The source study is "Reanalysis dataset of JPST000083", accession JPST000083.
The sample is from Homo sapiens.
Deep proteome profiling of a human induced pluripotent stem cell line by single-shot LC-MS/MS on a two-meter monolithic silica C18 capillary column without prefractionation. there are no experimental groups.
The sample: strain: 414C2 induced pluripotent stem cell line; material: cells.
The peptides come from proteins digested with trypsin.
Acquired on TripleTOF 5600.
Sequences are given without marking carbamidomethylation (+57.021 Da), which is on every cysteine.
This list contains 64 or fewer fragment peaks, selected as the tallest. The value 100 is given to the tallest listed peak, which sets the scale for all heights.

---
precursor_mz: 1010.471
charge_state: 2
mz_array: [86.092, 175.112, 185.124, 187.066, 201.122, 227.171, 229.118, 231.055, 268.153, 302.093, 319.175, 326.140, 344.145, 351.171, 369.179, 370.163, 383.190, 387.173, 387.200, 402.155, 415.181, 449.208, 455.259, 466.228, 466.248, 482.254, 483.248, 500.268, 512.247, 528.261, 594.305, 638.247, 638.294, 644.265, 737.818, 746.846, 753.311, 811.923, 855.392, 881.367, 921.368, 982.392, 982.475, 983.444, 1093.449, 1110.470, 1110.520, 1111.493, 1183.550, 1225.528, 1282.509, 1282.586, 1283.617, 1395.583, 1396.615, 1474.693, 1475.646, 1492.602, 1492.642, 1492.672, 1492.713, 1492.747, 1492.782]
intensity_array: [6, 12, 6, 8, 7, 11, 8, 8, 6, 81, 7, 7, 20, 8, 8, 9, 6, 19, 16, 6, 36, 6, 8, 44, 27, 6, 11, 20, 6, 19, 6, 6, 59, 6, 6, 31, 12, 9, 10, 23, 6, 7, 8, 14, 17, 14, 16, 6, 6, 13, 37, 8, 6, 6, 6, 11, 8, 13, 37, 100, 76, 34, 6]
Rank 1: ADDLLPLGDQTQDGDFGSR (firm)
Modified residues: none
Theoretical neutral mass: 2018.9181 Da
Taxon: Homo sapiens
Measured neutral mass: 2018.927 Da
Residues the ladder does not order: A1-D3, P6-L7, Q10-T11, G14-D15, G17-R19
Peak identities:
  319.18 y3 +GSR
  466.25 y4 +F
  638.29 y6 +GD
  753.31 y7 +D
  881.37 y8 +Q
  1110.47 y10 +QT
  1225.53 y11 +D
  1282.51 y12 +G
  1492.67 y14 +PL
  746.85 y14 2+
  302.09 b3 +ADD
  415.18 b4 +L
  528.26 b5 +L
  449.21 y4-NH3
  1093.45 y10-NH3
  1475.65 y14-NH3
  737.82 y14-H2O 2+
  500.27 a5
  201.12 internal DL-CO
  229.12 internal DL
  344.15 internal DDL
  383.19 internal PLGD